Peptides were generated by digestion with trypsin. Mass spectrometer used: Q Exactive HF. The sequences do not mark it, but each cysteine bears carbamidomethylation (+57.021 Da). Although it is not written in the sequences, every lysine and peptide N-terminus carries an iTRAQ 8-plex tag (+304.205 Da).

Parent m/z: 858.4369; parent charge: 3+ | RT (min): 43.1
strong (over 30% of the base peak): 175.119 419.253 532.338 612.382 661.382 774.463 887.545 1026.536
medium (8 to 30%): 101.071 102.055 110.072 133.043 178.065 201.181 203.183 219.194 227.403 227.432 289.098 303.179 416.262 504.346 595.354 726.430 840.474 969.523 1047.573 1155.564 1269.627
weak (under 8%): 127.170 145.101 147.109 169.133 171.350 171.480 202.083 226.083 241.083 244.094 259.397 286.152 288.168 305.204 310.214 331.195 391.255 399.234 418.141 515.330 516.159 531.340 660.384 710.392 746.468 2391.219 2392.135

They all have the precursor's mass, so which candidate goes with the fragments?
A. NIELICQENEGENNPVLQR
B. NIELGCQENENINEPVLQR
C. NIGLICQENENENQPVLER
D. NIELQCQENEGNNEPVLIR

Answer: A

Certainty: 99%
Fragment ions: 101.071: Q immonium | 102.055: E immonium | 133.043: C(cam) immonium | 175.119: y1 | 226.083: internal EN-18 | 244.094: internal EN | 286.152: y2-17 | 289.098: internal CQ | 303.179: y2 | 310.214: internal PVL | 391.255: a1 | 399.234: y3-17 | 416.262: y3 | 418.141: internal CQE | 419.253: b1 | 504.346: a2 | 515.330: y4 | 532.338: b2 | 595.354: y5-17 | 612.382: y5 | 661.382: b3 | 726.430: y6 | 746.468: a4 | 774.463: b4 | 840.474: y7 | 887.545: b5 | 969.523: y8 | 1026.536: y9 | 1047.573: b6 | 1155.564: y10 | 1269.627: y11